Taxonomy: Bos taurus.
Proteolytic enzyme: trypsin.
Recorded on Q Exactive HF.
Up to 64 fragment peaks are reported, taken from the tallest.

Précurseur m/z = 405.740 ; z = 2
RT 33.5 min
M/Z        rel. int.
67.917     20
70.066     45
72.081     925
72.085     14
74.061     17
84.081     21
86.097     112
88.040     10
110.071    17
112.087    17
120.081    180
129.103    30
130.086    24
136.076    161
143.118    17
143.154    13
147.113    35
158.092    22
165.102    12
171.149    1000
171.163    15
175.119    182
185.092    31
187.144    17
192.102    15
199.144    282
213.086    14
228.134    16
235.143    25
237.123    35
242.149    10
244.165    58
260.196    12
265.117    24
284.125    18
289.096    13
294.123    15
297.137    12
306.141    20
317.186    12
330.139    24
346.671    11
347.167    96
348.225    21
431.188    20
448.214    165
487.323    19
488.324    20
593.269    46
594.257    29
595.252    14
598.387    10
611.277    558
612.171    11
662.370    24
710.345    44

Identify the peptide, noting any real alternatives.
- DPAVAIPK | 0.95

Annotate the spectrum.
- immonium V, 72.081
- immonium L/I, 86.097
- y2, 244.165
- immonium P, 70.066
- y1, 147.113
- a2, 185.092
- y1-H2O, 129.103
- y1-NH3, 130.086
- y7++, 348.225
- immonium K-NH3, 84.081
- b3, 284.125
- b2, 213.086
- internal AVA, 242.149
- a1, 88.040
- y6, 598.387

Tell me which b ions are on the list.
b2 and b3.

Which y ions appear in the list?
y1, y2, y6 and y7.